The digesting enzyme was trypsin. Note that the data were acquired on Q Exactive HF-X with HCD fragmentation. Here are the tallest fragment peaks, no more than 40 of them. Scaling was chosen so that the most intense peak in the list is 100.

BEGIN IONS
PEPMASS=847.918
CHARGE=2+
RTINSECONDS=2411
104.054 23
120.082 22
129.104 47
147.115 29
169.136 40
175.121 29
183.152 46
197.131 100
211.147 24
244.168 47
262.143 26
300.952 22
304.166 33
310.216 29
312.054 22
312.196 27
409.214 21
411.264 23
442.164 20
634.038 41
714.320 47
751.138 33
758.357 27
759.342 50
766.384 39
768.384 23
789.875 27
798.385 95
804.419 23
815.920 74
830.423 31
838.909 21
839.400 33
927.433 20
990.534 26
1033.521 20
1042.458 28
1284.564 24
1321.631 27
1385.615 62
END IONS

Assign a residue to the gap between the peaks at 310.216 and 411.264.
Observed difference: 101.048. Matching residue: threonine (T). Residue mass: 101.048.

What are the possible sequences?
VPITNQDNVGTM[Oxidation]FDK
Probability: 0.99
Not ruled out: none close

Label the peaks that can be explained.
104.054 -> immonium M; 120.082 -> immonium F; 129.104 -> y1-H2O+; 147.115 -> y1+; 169.136 -> a2+; 183.152 -> int PI-CO; 197.131 -> b2+; 211.147 -> int PI; 262.143 -> y2+; 310.216 -> b3+; 312.196 -> int PIT; 409.214 -> y3+; 411.264 -> b4+; 714.320 -> y6+; 766.384 -> y14-CH4SO++; 789.875 -> y14-NH3++; 798.385 -> y14++; 815.920 -> p-CH4SO++; 838.909 -> p-H2O++; 839.400 -> p-NH3++; 927.433 -> y8+; 1042.458 -> y9+; 1284.564 -> y11+; 1385.615 -> y12+